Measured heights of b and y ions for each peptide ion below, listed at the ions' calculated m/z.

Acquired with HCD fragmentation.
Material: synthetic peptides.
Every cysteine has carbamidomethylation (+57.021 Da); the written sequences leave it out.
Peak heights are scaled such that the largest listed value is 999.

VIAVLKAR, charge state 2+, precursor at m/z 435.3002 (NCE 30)
175.119=90 <y1>,
213.160=230 <b2>,
244.171=40 <y4^2+>,
246.156=30 <y2>,
284.197=150 <b3>,
293.705=50 <y5^2+>,
329.224=230 <y6^2+>,
374.251=90 <y3>,
383.265=20 <b4>,
385.766=120 <y7^2+>,
487.335=250 <y4>,
586.404=210 <y5>,
657.441=999 <y6>,
770.525=70 <y7>

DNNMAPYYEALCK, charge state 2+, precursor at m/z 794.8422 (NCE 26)
230.077=160 <b2>,
307.143=40 <y2>,
344.120=250 <b3>,
420.228=30 <y3>,
475.161=150 <b4>,
491.265=50 <y4>,
522.247=40 <y8^2+>,
546.198=110 <b5>,
620.307=40 <y5>,
783.371=40 <y6>,
946.434=20 <y7>,
1043.487=999 <y8>,
1114.524=370 <y9>,
1245.564=60 <y10>,
1359.607=10 <y11>

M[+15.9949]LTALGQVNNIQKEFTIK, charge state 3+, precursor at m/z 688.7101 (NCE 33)
147.113=390 <y1>,
260.197=270 <y2>,
261.127=999 <b2>,
361.245=250 <y3>,
362.174=310 <b3>,
433.212=150 <b4>,
503.800=20 <y8^2+>,
508.313=240 <y4>,
546.296=60 <b5>,
560.822=50 <y9^2+>,
603.317=30 <b6>,
617.843=130 <y10^2+>,
637.356=240 <y5>,
667.377=360 <y11^2+>,
714.387=50 <b13^2+>,
731.407=100 <y12^2+>,
759.917=699 <y13^2+>,
765.451=220 <y6>,
816.459=410 <y14^2+>,
830.444=20 <b8>,
851.978=290 <y15^2+>,
893.509=400 <y7>,
902.502=440 <y16^2+>,
959.044=50 <y17^2+>,
1006.593=120 <y8>,
1058.530=10 <b10>,
1120.636=150 <y9>,
1234.679=350 <y10>,
1333.747=170 <y11>,
1461.806=20 <y12>,
1518.828=80 <y13>

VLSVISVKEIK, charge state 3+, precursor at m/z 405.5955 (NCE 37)
147.113=450 <y1>,
213.160=260 <b2>,
260.197=470 <y2>,
300.192=230 <b3>,
352.221=90 <y6^2+>,
389.239=300 <y3>,
408.763=140 <y7^2+>,
458.297=20 <y8^2+>,
517.334=509 <y4>,
616.403=230 <y5>,
703.435=999 <y6>,
816.519=579 <y7>,
915.587=50 <y8>,
1002.619=50 <y9>

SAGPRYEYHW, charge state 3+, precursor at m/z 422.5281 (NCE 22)
159.076=140 <b2>,
205.097=20 <y1>,
342.156=10 <y2>,
505.219=20 <y3>,
525.743=80 <y7^2+>,
531.244=10 <b9^2+>,
554.254=999 <y8^2+>,
589.773=250 <y9^2+>

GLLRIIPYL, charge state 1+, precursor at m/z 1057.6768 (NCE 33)
171.113=97 <b2>,
284.197=317 <b3>,
295.165=171 <y2>,
392.218=707 <y3>,
440.298=999 <b4>,
505.302=244 <y4>,
553.382=390 <b5>,
666.466=682 <b6>,
774.487=73 <y6>,
926.582=171 <b8>

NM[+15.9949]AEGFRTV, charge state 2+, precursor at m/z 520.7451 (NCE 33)
118.086=20 <y1>,
219.134=30 <y2>,
262.086=400 <b2>,
333.123=70 <b3>,
375.235=80 <y3>,
462.165=10 <b4>,
463.724=10 <y8^2+>,
522.303=90 <y4>,
579.325=609 <y5>,
708.367=679 <y6>,
779.405=999 <y7>

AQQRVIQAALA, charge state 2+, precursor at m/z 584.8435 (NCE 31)
200.103=100 <b2>,
203.139=380 <y2>,
274.176=20 <y3>,
345.213=10 <y4>,
348.711=40 <b6^2+>,
412.741=440 <b7^2+>,
448.259=999 <b8^2+>,
473.272=20 <y5>,
483.778=410 <b9^2+>,
540.320=20 <b10^2+>,
583.331=50 <b5>,
696.415=160 <b6>,
824.474=150 <b7>,
895.511=190 <b8>,
966.548=869 <b9>,
969.584=30 <y9>

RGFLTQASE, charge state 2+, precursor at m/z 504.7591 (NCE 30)
148.060=719 <y1>,
235.092=999 <y2>,
288.169=50 <b5^2+>,
306.130=100 <y3>,
352.198=80 <b6^2+>,
361.198=70 <b3>,
387.716=180 <b7^2+>,
431.233=80 <b8^2+>,
434.188=20 <y4>,
474.282=370 <b4>,
575.330=350 <b5>,
703.389=879 <b6>,
774.426=909 <b7>,
861.458=370 <b8>

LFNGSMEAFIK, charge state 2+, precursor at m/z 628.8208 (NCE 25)
147.113=100 <y1>,
260.197=50 <y2>,
261.160=370 <b2>,
375.203=90 <b3>,
407.265=20 <y3>,
432.224=10 <b4>,
478.302=60 <y4>,
498.745=60 <y9^2+>,
572.279=90 <y10^2+>,
607.345=120 <y5>,
738.385=120 <y6>,
825.417=100 <y7>,
882.439=280 <y8>,
996.482=999 <y9>,
1143.550=110 <y10>